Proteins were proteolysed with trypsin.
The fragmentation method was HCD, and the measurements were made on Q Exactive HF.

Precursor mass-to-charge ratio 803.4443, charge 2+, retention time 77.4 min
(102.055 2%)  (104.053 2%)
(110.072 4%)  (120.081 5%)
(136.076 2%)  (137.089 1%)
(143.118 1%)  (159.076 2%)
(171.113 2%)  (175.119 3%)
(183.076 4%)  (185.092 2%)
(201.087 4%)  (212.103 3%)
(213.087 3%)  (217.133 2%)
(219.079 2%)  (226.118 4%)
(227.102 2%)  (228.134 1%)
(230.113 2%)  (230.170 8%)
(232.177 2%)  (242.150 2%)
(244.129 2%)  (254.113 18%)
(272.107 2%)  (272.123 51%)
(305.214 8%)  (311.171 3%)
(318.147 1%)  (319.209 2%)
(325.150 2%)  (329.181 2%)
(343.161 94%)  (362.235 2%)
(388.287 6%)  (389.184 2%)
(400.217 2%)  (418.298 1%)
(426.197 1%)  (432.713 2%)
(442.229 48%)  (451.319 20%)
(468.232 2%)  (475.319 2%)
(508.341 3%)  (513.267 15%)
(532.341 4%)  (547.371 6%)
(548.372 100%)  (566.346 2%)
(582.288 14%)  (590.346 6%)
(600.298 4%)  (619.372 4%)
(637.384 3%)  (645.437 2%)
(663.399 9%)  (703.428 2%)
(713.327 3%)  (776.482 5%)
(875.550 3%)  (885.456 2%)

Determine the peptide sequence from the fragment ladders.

The precursor is at m/z 803.4443, its charge is 2+, and its neutral mass is 1604.874 Da.

From a start of water plus a proton (19.018), the y ions read from the C-terminal end:
y1 451.319: +432.301 = K(+304.21)
y2 548.372: +97.053 = P
y3 663.399: +115.027 = D
y4 776.482: +113.083 = L/I
y5 875.550: +99.068 = V
Last y ion to whole peptide (MH+): 730.33 = unidentified residues

The b-ion series, read from the N-terminus, with a start of 1.007 (one proton):
b2 201.087: +200.080 = a gap consistent with A + E
b3 272.123: +71.036 = A
b4 343.161: +71.038 = A
b5 442.229: +99.068 = V
b6 513.267: +71.038 = A
b7 600.298: +87.031 = S

Across the two ladders, b 600.298 to the complement of y 875.550: 131.04 = M

What the steps support is <200.080>AAVASMVLDPK[TMTpro]; they leave the rest open. Any L could be I.

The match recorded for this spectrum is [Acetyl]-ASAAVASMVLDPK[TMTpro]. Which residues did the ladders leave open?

200.080: [Acetyl]-AS, 200.080 by calculation
Its calculated mass is 1604.877 Da, and the precursor gives 1604.874.

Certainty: 0.99
Peak identities: 451.319 (y1) | 548.372 (y2) | 663.399 (y3) | 776.482 (y4) | 875.550 (y5) | 201.087 (b2) | 272.123 (b3) | 343.161 (b4) | 442.229 (b5) | 513.267 (b6) | 600.298 (b7) | 183.076 (b2-H2O) | 254.113 (b3-H2O) | 325.150 (b4-H2O) | 582.288 (b7-H2O) | 713.327 (b8-H2O) | 244.129 (a3) | 143.118 (AV-CO internal) | 159.076 (SA internal) | 171.113 (AV internal) | 185.092 (DP-CO internal) | 212.103 (SAA-H2O internal) | 213.087 (DP internal) | 219.079 (SM internal) | 230.113 (SAA internal) | 242.150 (AAV internal) | 318.147 (SMV internal) | 329.181 (SAAV internal) | 389.184 (VASM internal) | 104.053 (M immonium) | 305.214 (cleaved tag)